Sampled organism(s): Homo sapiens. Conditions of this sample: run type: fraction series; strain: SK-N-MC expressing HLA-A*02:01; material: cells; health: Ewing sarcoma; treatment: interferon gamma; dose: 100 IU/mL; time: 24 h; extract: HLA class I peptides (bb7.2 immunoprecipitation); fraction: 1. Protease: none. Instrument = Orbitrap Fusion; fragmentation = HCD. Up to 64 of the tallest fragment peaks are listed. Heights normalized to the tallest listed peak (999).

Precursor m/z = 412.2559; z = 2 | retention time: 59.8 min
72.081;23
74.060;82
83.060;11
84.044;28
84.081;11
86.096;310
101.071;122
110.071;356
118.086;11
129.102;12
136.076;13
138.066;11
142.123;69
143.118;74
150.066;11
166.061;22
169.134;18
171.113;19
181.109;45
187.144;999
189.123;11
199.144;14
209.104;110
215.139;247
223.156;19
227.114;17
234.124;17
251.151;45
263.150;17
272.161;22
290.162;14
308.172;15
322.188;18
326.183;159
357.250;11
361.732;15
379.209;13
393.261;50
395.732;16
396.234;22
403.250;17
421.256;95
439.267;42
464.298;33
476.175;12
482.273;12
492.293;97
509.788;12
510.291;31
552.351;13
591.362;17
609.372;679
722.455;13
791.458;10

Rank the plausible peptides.
TIGLIHAV
P(correct): 99%

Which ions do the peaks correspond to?
imm V at 72.081, a(1) at 74.060, imm L/I at 86.096, imm H at 110.071, y(1) at 118.086, y(2)-H2O at 171.113, int. HA-CO at 181.109, a(2) at 187.144, y(2) at 189.123, int. HA at 209.104, b(2) at 215.139, int. IH-CO at 223.156, int. IH at 251.151, b(3) at 272.161, y(3)-H2O at 308.172, int. IHA at 322.188, y(3) at 326.183, y(7)²⁺ at 361.732, parent-H2O²⁺ at 403.250, y(4)-H2O at 421.256, y(4) at 439.267, y(5) at 552.351, y(6) at 609.372, y(7) at 722.455

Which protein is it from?
Ubiquitin carboxyl-terminal hydrolase isozyme L1 (UCHL1, P09936), residues 92 to 99.

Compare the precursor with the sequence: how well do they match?
Error in ppm: +1.1 (calculated m/z 412.2554).

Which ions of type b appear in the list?
b2 and b3.

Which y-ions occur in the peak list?
y1, y2, y3, y4, y5, y6 and y7.